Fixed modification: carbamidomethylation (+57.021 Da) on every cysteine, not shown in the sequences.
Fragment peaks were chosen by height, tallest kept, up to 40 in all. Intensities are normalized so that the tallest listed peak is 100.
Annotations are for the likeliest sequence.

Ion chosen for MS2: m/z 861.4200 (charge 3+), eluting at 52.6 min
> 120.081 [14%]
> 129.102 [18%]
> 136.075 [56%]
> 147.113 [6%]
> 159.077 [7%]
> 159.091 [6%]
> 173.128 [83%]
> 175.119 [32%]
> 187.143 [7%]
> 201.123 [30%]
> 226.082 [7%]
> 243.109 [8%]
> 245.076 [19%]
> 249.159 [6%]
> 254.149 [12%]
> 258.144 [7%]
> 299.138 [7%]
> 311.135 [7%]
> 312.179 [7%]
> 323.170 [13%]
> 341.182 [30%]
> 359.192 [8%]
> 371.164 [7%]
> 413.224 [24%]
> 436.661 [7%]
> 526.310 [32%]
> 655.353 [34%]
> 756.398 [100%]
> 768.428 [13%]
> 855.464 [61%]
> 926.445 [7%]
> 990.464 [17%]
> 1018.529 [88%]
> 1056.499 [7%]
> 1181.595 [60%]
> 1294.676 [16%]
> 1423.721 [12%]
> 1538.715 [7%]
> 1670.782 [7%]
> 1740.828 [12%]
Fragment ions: 175.119 is y1 +R; 312.179 is y2 +H; 413.224 is y3 +T; 526.310 is y4 +L; 655.353 is y5 +E; 756.398 is y6 +T; 855.464 is y7 +V; 1018.529 is y8 +Y; 1181.595 is y9 +Y; 1294.676 is y10 +L; 1423.721 is y11 +Q[Deamidated]; 1740.828 is y14 +AMD; 201.123 is b2 +SI; 258.144 is b3 +G; 359.192 is b4 +T; 990.464 is y16-NH3 2+; 341.182 is b4-H2O; 173.128 is a2; 159.077 is int(GT); 243.109 is int(NQ); 245.076 is int(DQ[Deamidated]); 371.164 is int(NQQ); 136.075 is imm(Y)
Suggested sequence: SIGTINQQAMDQ[Deamidated]LYYVTELTHR 0.90
Modified residues: deamidation on Q12
Chemical formula: C112H176N30O38S
Precursor error: -3.9 ppm
Bond coverage: 15 of 21
Source protein: Guanylate-binding protein 1 (GBP1, P32455)
Protein positions: 130-151

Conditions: The sample is from Homo sapiens. The spectra were recorded with HCD fragmentation.